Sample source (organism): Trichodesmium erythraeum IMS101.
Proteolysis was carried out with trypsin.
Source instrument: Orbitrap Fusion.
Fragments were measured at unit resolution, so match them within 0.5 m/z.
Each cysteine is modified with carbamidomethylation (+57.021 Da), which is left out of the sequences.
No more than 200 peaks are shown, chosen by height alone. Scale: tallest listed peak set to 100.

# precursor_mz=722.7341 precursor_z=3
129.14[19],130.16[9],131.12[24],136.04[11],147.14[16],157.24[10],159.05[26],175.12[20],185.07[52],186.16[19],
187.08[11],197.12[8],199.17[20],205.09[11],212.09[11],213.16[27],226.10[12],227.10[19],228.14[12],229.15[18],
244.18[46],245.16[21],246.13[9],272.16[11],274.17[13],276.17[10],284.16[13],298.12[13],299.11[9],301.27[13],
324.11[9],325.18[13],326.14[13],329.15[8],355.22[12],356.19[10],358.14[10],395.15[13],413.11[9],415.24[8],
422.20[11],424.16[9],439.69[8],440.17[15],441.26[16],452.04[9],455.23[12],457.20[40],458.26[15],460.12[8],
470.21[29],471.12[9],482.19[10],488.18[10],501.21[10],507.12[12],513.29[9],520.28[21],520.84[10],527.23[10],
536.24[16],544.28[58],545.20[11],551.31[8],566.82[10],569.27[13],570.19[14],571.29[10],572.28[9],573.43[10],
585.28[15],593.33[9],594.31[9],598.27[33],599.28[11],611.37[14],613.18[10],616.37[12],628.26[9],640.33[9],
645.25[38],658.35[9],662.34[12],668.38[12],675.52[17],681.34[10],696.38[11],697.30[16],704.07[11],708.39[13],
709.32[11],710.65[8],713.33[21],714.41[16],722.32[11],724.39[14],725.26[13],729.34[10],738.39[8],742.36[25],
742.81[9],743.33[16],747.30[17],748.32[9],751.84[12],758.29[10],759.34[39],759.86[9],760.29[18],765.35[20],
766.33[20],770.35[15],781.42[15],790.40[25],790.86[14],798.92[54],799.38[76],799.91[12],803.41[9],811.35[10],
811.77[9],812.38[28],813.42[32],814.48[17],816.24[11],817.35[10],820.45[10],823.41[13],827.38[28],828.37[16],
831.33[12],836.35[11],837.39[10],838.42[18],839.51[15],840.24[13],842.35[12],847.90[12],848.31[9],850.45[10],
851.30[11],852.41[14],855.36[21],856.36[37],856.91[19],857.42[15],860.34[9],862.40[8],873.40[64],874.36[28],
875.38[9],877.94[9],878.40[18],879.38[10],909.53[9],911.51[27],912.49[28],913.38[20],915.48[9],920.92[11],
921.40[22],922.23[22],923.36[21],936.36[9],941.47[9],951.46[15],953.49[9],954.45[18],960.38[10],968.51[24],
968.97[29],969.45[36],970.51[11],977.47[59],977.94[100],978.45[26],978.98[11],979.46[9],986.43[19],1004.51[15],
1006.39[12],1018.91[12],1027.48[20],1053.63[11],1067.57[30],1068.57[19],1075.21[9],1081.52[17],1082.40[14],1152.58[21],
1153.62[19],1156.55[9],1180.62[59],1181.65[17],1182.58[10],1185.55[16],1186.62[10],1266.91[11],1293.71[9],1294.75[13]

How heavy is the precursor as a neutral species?
2165.180 Da, found by subtracting 1.00728 from the m/z and multiplying the difference by 3.

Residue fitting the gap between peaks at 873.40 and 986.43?
The gap equals 113.03 and corresponds to leucine or isoleucine (L/I), which has a residue mass of 113.08.

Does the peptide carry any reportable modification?
Modifications to report: none.

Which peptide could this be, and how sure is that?
LVLEDIRDLLINNTSPGQR
Probability correct: 99%

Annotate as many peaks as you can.
y17^2 (977.94); y14^2 (799.38); y8 (873.40); b10 (1180.62); y5 (544.28); a2 (185.07); y4 (457.20); y7 (759.34); y6 (645.25); y15^2 (856.36); b9 (1067.57); y8 isotope (874.36); b2 (213.16); y13^2 or y7-NH3 (742.36); y8-H2O or b15^2 (855.36); y1 (175.12); b9 isotope (1068.57); y9 (986.43); b8 (954.45); b10 isotope (1181.65); y4 isotope (458.26); b5 (570.19); b3 (326.14); b4 (455.23); y5 isotope (545.20); y16^2 (920.92); b11 (1293.71)

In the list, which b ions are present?
b2, b3, b4, b5, b8, b9, b10 and b11.

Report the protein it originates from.
Uncharacterized protein (Tery_2076, Q113K7), residues 626 to 644.

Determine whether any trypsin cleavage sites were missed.
1 (after R7).

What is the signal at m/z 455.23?
mz=455.23; ion=b4; description=the first 4 residues (LVLE), charge 1+